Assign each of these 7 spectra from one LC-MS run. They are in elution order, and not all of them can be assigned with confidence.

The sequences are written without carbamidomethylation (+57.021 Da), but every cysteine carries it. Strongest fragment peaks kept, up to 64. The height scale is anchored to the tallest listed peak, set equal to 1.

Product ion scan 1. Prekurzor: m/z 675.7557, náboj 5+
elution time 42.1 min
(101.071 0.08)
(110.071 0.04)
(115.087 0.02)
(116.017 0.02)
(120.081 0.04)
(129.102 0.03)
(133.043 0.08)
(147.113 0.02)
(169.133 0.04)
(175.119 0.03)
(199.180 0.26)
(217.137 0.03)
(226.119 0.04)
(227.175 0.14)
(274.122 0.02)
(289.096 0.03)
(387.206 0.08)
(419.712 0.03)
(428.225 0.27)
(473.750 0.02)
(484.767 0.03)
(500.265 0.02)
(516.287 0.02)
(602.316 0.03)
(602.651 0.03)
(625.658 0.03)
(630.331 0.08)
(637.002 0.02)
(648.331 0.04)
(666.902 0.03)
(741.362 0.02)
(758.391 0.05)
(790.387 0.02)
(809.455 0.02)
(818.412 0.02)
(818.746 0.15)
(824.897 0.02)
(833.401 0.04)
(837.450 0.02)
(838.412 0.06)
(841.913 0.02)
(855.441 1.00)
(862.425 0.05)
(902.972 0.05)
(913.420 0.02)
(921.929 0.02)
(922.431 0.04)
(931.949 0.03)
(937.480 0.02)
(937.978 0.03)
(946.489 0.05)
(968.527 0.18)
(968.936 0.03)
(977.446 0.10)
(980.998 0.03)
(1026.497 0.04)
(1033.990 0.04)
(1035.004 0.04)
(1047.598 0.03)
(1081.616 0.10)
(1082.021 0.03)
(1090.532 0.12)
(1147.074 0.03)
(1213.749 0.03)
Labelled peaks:
175.119 y1+
516.287 y4+
630.331 y5+
758.391 y6+
855.441 y7+
428.225 y7++
968.527 y8+
484.767 y8++
1081.616 y9+
227.175 b2+
387.206 b3+
1047.598 b9+
902.972 b16++
602.316 b16+++
946.489 b17++
1026.497 b18++
1090.532 b19++
1147.074 b20++
741.362 y6-NH3+
838.412 y7-NH3+
419.712 y7-NH3++
937.480 b17-H2O++
937.978 b17-NH3++
1082.021 b19-NH3++
199.180 a2+
226.119 int(PQ)
274.122 int(IC)
289.096 int(CQ)
101.071 imm. Q
110.071 imm. H
133.043 imm. C(cam)
602.651 b16+++ M+1
Match: IICILSHPIKNTNDANSCQIIIPQNQVNR isolated at M+1
Match probability: 99%
Alternatives: -
Backbone bonds with an ion: 14 of 28

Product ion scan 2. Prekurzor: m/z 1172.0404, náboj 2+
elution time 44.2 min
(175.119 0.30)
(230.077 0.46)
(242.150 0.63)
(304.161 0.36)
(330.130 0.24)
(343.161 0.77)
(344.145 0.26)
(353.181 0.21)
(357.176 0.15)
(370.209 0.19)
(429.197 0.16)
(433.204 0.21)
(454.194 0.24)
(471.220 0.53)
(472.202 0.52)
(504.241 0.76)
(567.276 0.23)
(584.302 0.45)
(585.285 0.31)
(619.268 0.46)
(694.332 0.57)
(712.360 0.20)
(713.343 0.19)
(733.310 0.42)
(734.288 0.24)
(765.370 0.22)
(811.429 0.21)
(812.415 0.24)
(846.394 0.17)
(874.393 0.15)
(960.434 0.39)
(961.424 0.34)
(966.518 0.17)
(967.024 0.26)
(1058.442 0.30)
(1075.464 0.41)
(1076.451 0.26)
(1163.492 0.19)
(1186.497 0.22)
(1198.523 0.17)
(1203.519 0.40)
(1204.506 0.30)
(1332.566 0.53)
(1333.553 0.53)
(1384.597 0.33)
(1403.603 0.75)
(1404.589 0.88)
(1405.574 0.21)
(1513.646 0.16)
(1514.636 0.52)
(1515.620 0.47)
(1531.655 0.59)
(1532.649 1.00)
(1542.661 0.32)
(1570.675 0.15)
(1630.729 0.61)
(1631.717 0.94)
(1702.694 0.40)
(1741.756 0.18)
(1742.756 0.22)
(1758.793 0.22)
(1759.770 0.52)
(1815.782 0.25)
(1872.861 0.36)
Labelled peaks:
175.119 y1+
304.161 y2+
433.204 y3+
504.241 y4+
619.268 y5+
733.310 y6+
846.394 y7+
960.434 y8+
1075.464 y9+
1203.519 y10+
1332.566 y11+
1403.603 y12+
1531.655 y13+
1630.729 y14+
1759.770 y15+
1872.861 y16+
230.077 b2+
343.161 b3+
471.220 b4+
584.302 b5+
713.343 b6+
812.415 b7+
1058.442 y9-NH3+
1186.497 y10-NH3+
1513.646 y13-H2O+
1514.636 y13-NH3+
1741.756 y15-H2O+
1742.756 y15-NH3+
454.194 b4-NH3+
567.276 b5-NH3+
242.150 int(LQ)
330.130 int(AEE)
357.176 int(DLQ)
1532.649 y13+ M+1
Match: NDLQLQ(deam)VQAEQDNLNDAEER
Match probability: 55%
Alternatives: NDLQLQVQ(deam)AEQDNLNDAEER [15%]; NDLQLQVQAEQ(deam)DNLNDAEER [15%]
Positional isomers that this scan does not fully resolve.

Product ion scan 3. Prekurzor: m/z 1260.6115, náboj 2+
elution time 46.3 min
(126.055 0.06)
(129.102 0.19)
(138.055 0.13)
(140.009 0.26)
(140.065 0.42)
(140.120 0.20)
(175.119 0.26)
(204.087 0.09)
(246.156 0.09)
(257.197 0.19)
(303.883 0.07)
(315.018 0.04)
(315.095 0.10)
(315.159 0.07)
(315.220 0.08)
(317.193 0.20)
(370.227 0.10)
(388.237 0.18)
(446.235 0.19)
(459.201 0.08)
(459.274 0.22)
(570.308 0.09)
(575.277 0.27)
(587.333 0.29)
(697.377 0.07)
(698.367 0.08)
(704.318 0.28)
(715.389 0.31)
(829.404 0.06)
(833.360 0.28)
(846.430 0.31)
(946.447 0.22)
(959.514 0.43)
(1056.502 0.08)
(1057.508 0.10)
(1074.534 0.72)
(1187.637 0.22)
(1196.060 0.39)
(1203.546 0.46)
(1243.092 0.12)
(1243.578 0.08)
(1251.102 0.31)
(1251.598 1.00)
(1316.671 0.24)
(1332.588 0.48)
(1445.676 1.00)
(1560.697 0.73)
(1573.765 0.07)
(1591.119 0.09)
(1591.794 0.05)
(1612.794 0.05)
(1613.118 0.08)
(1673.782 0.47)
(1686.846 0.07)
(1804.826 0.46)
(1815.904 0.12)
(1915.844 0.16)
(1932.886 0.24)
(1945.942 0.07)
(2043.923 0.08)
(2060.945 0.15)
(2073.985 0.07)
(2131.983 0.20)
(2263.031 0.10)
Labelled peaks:
175.119 y1+
246.156 y2+
317.193 y3+
446.235 y4+
575.277 y5+
704.318 y6+
833.360 y7+
946.447 y8+
1203.546 y10+
1332.588 y11+
1445.676 y12+
1560.697 y13+
1673.782 y14+
1804.826 y15+
1932.886 y16+
2060.945 y17+
2131.983 y18+
2263.031 y19+
1196.060 y20++
257.197 b2+
388.237 b3+
459.274 b4+
587.333 b5+
715.389 b6+
846.430 b7+
959.514 b8+
1074.534 b9+
1187.637 b10+
1316.671 b11+
1573.765 b13+
1686.846 b14+
1815.904 b15+
2073.985 b17+
1056.502 y9-H2O+
1915.844 y16-NH3+
2043.923 y17-NH3+
370.227 b3-H2O+
570.308 b5-NH3+
697.377 b6-H2O+
698.367 b6-NH3+
829.404 b7-NH3+
1057.508 b9-NH3+
1251.102 p-H2O++
1251.598 p-NH3++
459.201 int(MAQQ)
Match: KKMAQQMLDLEEQLEEEEAAR isolated at M+1
Match probability: 99%
Alternatives: -
Backbone bonds with an ion: 19 of 20

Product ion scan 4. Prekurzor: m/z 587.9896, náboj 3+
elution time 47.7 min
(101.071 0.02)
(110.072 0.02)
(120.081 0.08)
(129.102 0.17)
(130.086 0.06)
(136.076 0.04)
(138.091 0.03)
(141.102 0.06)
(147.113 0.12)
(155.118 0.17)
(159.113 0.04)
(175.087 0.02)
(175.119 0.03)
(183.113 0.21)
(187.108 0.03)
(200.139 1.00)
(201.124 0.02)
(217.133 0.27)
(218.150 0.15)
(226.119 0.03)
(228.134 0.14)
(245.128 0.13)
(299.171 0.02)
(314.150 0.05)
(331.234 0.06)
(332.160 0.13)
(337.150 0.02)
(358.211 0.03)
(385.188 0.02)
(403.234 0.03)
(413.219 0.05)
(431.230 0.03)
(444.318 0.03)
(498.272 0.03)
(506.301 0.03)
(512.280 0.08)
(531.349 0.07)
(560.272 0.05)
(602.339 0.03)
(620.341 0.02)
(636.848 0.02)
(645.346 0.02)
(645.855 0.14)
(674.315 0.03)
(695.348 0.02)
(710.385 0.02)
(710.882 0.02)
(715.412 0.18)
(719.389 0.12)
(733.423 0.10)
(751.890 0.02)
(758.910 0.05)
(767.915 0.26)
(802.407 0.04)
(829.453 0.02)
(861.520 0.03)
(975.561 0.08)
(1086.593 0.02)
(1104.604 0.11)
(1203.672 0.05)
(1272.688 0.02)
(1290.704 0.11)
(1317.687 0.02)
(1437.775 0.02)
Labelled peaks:
147.113 y1+
218.150 y2+
331.234 y3+
444.318 y4+
531.349 y5+
733.423 y6+
861.520 y7+
975.561 y8+
1104.604 y9+
1203.672 y10+
602.339 y10++
1290.704 y11+
645.855 y11++
1437.775 y12+
719.389 y12++
767.915 y13++
512.280 y13+++
228.134 b2+
129.102 y1-H2O+
130.086 y1-NH3+
201.124 y2-NH3+
715.412 y6-H2O+
358.211 y6-H2O++
1086.593 y9-H2O+
1272.688 y11-H2O+
636.848 y11-H2O++
710.385 y12-H2O++
710.882 y12-NH3++
758.910 y13-H2O++
200.139 a2+
159.113 int(SV-CO)
187.108 int(SV)
217.133 int(PF-CO)
245.128 int(PF)
314.150 int(PFS-H2O)
332.160 int(PFS)
431.230 int(PFSV)
560.272 int(PFSVE)
674.315 int(PFSVEN)
120.081 imm. F
Match: NLPFSVENKW(ox)SLLAK
Match probability: 90%
Alternatives: -
Backbone bonds with an ion: 13 of 14

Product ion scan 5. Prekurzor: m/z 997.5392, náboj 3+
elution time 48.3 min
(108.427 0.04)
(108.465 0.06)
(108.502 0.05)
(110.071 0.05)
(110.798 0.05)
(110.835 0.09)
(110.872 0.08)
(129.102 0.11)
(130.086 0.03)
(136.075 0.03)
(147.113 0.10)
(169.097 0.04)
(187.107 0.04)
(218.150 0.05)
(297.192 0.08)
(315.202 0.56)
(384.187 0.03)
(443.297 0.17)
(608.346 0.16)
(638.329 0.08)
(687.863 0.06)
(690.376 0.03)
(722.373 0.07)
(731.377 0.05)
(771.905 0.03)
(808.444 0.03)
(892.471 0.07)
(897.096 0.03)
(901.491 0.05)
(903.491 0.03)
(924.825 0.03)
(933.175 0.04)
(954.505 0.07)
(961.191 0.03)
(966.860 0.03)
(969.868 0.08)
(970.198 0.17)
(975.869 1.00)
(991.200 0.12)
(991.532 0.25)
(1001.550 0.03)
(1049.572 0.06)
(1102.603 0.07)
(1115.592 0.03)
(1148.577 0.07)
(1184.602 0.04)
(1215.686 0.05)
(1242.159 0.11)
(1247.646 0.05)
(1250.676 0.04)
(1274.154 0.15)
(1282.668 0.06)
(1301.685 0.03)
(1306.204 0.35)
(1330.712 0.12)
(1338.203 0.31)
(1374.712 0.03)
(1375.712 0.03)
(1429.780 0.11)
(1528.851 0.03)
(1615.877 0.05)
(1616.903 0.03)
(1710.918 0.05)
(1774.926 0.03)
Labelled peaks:
147.113 y1+
218.150 y2+
315.202 y3+
443.297 y4+
1001.550 y8+
1102.603 y9+
1215.686 y10+
608.346 y10++
1330.712 y11+
1429.780 y12+
1528.851 y13+
1615.877 y14+
808.444 y14++
1049.572 y19++
1250.676 y22++
892.471 b8+
638.329 b12++
1374.712 b13+
687.863 b13++
731.377 b14++
1774.926 b17+
1274.154 b23++
1338.203 b24++
129.102 y1-H2O+
130.086 y1-NH3+
297.192 y3-H2O+
722.373 b14-H2O++
771.905 b15-H2O++
1710.918 b17-CH4SO+
975.869 p-CH4SO+++
991.200 p-H2O+++
991.532 p-NH3+++
169.097 int(PA)
187.107 int(VS)
384.187 int(PTAN)
1375.712 b13+ M+1
Match: LTGM(ox)AFRVPTANVSVVDLTCRLEKPAK isolated at M+1
Match probability: 99%
Alternatives: -
Backbone bonds with an ion: 14 of 26

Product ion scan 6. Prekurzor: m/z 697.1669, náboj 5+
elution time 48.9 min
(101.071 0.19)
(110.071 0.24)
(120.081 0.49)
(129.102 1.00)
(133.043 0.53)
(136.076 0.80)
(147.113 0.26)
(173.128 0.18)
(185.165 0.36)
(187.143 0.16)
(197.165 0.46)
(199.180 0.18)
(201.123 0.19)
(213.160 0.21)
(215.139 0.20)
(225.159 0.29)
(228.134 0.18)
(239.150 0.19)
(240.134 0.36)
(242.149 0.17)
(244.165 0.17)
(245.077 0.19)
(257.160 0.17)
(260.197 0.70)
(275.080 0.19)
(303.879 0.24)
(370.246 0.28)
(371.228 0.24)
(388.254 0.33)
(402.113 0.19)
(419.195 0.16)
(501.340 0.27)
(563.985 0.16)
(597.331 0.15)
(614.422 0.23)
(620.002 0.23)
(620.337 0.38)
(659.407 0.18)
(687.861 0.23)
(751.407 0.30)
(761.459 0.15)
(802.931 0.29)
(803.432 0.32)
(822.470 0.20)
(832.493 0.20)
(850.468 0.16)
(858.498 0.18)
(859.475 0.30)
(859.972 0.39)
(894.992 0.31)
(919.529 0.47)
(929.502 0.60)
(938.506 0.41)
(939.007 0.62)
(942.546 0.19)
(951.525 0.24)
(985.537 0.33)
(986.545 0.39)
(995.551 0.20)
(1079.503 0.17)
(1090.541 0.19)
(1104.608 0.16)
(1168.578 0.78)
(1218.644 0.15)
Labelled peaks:
260.197 y2+
388.254 y3+
501.340 y4+
614.422 y5+
761.459 y6+
832.493 y7+
919.529 y8+
1104.608 y11+
1218.644 y13+
213.160 b2+
942.546 b9+
802.931 b15++
859.475 b16++
894.992 b17++
938.506 b18++
370.246 y3-H2O+
371.228 y3-NH3+
850.468 b16-H2O++
929.502 b18-H2O++
986.545 b19-NH3++
185.165 a2+
242.149 int(GLA)
419.195 int(SAM(ox)L)
101.071 imm. Q
110.071 imm. H
133.043 imm. C(cam)
136.076 imm. Y
803.432 b15++ M+1
859.972 b16++ M+1
939.007 b18++ M+1
Match: IVGHLTHALKQGEYGLASICN(deam)GGGGASAM(ox)LIQKL
Match probability: 50%
Alternatives: IVGHLTHALKQGEYGLASICNGGGGASAM(ox)LIQKL isolated at M+1 [40%]
A deamidated peptide is hard to tell from a heavier isotope of the unmodified one.

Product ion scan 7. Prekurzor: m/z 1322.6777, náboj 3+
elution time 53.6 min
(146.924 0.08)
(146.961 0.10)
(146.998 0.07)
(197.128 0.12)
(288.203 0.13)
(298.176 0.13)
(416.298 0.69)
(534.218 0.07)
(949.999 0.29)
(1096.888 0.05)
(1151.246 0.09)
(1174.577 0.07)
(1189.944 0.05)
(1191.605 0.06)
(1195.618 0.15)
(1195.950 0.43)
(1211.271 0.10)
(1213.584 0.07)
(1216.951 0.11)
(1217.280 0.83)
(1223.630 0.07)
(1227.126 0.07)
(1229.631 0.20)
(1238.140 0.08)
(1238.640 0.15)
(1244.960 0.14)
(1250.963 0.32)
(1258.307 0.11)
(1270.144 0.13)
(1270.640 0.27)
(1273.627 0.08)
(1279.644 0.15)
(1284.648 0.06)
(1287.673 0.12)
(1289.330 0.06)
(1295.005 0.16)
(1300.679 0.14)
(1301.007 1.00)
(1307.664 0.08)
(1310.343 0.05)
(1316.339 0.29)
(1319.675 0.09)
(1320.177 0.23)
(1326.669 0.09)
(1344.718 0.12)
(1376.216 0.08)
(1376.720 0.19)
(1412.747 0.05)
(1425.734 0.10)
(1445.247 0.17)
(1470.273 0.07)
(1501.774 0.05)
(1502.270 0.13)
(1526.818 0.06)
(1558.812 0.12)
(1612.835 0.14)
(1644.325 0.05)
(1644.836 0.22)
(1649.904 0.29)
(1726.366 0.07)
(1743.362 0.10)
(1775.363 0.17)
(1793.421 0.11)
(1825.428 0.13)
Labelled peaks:
416.298 y3+
1191.605 y21++
1227.126 y22++
1270.640 y23++
1320.177 y24++
1376.720 y25++
1445.247 y26++
1502.270 y27++
1558.812 y28++
1644.836 y30++
1726.366 y31++
1825.428 y33++
1217.280 y33+++
1250.963 y34+++
1284.648 y35+++
1213.584 b11+
1326.669 b12+
1425.734 b13+
1775.363 b33++
1238.640 y23-CH4SO++
1344.718 y25-CH4SO++
1470.273 y27-CH4SO++
1526.818 y28-CH4SO++
1612.835 y30-CH4SO++
1793.421 y33-CH4SO++
197.128 b2-H2O+
298.176 b3-H2O+
1301.007 p-CH4SO+++
1316.339 p-H2O+++
534.218 int(PTYGD)
Match: LTTPTYGDLNHLVSATM(ox)SGVTTCLRFPGQLN(deam)ADLRK isolated at M+1
Match probability: 50%
Alternatives: LTTPTYGDLNHLVSATM(ox)SGVTTCLRFPGQ(deam)LNADLRK isolated at M+1 [25%]; LTTPTYGDLNHLVSATM(ox)SGVTTCLRFPGQLNADLRK isolated at M+2 [10%]; LTTPTYGDLNHLVSATMSGVTTCLRFP(ox)GQLNADLRK isolated at M+2 [5%]

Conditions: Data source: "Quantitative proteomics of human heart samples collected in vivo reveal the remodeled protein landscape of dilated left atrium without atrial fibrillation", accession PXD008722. Sample origin: Homo sapiens. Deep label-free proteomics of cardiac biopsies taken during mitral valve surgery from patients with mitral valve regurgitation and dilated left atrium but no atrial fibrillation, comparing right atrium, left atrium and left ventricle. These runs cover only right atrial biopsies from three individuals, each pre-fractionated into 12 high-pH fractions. Proteins were proteolysed with trypsin. These are HCD spectra acquired on Q Exactive.